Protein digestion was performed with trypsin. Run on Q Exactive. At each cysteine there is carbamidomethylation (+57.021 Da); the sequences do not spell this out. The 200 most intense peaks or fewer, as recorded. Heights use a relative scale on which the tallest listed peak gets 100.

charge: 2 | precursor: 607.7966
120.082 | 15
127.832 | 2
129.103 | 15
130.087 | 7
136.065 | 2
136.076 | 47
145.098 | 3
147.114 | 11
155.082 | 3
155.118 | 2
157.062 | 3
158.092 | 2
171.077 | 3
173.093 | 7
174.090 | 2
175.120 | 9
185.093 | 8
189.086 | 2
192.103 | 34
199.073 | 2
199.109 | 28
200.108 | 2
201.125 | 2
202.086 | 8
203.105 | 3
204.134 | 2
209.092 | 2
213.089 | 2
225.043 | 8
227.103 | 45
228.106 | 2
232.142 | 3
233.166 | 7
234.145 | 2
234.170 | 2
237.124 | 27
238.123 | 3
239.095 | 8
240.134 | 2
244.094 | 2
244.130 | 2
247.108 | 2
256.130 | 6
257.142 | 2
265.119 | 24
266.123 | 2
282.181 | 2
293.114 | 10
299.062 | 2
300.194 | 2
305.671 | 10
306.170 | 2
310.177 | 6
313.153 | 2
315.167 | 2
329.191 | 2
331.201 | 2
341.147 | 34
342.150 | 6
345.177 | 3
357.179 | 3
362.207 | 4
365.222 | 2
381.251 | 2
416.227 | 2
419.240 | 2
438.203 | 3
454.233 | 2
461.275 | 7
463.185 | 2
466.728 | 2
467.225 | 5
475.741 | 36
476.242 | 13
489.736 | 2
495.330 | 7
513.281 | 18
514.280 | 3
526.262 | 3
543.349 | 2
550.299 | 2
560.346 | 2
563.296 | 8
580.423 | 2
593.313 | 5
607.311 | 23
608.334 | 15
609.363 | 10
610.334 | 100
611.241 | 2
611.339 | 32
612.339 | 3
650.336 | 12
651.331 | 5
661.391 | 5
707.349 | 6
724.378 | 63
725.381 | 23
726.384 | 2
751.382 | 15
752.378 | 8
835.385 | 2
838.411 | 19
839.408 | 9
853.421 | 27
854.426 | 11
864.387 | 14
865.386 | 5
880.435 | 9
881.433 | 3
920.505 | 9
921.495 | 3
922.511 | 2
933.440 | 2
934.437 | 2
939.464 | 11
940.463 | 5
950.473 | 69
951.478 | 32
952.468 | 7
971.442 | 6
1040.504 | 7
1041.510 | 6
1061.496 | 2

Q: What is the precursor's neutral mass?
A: The calculation (m/z − 1.00728) × 2 returns 1213.579 Da.

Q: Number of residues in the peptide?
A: Peptide length = 11 residues.

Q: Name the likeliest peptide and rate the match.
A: YTPENPPSGPR
Posterior probability: 99%

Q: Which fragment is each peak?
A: y(6)+ 610.334; y(9)+ 950.473; y(7)+ 724.378; Imm-Y 136.076; internal PE 227.103; y(9)++ 475.741; internal PEN 341.147; y(9)+ iso1 951.478; y(6)+ iso1 611.339; internal TP 199.109; y(8)+ 853.421; a(2)+ 237.124; b(2)+ 265.119; y(7)+ iso1 725.381; y(5)+ 513.281; y(9)++ iso1 476.242; y(8)+ iso1 854.426; y(6)++ 305.671; y(1)+ 175.120; internal PS 185.093; internal PEN iso1 342.150; y(7)-NH3+ 707.349; y(9)-NH3++ 467.225; y(6)-NH3+ 593.313; internal GP 155.082; y(5)+ iso1 514.280; y(10)++ 526.262; y(6)+ iso2 612.339; internal PENP 438.203; y(7)+ iso2 726.384; y(9)-NH3+ 933.440; y(6)++ iso1 306.170; b(2)+ iso1 266.123; internal PE iso1 228.106; b(2)-H2O+ 247.108; y(9)-NH3+ iso1 934.437; y(4)+ 416.227; internal PE-H2O 209.092; y(3)+ 329.191; internal EN 244.094; y(5)++ 257.142; y(1)-NH3+ 158.092

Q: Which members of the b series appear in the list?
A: b2.

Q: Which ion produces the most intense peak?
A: The annotation at m/z 610.334 is y(6)+, which stands for the last 6 residues (PPSGPR), charge 1+.

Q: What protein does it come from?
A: Uncharacterized oxidoreductase At1g06690, chloroplastic (At1g06690, Q94A68), residues 274 to 284 (not unique: other genes encoding it, 2).

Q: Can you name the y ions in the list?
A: y1, y3, y4, y5, y6, y7, y8, y9 and y10.